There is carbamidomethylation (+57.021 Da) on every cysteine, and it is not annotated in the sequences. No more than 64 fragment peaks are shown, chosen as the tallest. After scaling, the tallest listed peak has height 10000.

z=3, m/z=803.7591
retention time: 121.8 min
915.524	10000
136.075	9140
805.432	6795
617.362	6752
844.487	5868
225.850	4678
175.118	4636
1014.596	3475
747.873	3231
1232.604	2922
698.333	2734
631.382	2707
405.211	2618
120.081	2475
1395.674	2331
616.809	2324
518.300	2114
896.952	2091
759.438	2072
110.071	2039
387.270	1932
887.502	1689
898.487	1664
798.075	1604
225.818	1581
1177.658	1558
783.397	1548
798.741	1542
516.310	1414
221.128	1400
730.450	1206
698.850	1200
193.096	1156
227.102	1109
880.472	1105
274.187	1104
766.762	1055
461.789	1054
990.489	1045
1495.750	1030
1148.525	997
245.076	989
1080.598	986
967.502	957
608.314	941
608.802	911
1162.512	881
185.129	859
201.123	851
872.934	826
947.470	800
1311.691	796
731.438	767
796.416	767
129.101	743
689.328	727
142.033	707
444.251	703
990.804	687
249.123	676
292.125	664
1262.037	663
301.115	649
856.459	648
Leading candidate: none found
Precursor neutral mass: 2408.255 Da

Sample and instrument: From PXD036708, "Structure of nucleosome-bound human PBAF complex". The sample originates from Homo sapiens. Sample conditions: strain: Expi293F; material: purified recombinant PBAF complex bound to acetylated nucleosome; treatment: DSS cross-linking with ADP-BeF3. Cleavage enzyme: trypsin. Acquisition details: instrument Q Exactive, fragmentation HCD.